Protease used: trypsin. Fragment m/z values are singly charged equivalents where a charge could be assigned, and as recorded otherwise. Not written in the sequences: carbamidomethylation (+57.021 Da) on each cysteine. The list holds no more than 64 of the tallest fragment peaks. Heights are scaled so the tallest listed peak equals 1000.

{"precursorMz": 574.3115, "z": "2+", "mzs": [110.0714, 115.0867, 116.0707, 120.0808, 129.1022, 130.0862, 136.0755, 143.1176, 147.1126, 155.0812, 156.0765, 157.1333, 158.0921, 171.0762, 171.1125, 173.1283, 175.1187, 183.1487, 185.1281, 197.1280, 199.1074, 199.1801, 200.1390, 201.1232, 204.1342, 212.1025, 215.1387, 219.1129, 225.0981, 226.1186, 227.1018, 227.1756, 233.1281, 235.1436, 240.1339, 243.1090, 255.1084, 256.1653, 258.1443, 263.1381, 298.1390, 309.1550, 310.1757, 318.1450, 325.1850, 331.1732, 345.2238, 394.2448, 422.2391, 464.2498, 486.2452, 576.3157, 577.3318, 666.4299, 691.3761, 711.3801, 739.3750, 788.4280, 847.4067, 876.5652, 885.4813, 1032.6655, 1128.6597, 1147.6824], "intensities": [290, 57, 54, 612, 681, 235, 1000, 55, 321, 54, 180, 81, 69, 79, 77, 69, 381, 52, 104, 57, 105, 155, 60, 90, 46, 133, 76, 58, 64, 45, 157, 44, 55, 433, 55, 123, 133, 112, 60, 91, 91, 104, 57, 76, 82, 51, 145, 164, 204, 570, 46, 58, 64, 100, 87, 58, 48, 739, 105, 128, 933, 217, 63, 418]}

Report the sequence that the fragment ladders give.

A precursor at m/z 574.3115 with charge 2+ means a neutral mass of 1146.608 Da.

y series, read from the C-terminus, beginning at water plus a proton (19.018):
y1 147.1126: +128.0948 = K
y2 310.1757: +163.0631 = Y
y4 464.2498: +154.0741 = maybe G + P; order not shown
y5 577.3318: +113.0820 = L/I
y6 691.3761: +114.0443 = N
y7 788.4280: +97.0519 = P
y8 885.4813: +97.0533 = P
From the final y ion to the whole peptide (MH+): 262.13 = maybe V + Y; order not shown

Together the steps give <gap 262.13>PPNL<gap 154.0741>YK, with each open stretch written as its mass. L stands for leucine or isoleucine, which have the same mass.

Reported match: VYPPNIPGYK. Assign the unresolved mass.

- VY: calculated 262.132, observed 262.13
- PG: calculated 154.074, observed 154.0741
Its calculated mass is 1146.607 Da, and the precursor gives 1146.608.

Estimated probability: 99%
Fragment ions: 147.1126 (y1+ +K), 310.1757 (y2+ +Y), 464.2498 (y4+ +PG), 577.3318 (y5+ +I), 691.3761 (y6+ +N), 788.4280 (y7+ +P), 885.4813 (y8+ +P), 263.1381 (b2+ +VY), 129.1022 (y1-H2O+), 130.0862 (y1-NH3+), 235.1436 (a2+), 155.0812 (int PG), 212.1025 (int PN), 309.1550 (int PPN), 318.1450 (int PGY), 325.1850 (int PNI), 422.2391 (int PPNI), 576.3157 (int PPNIPG), 136.0755 (Y immonium)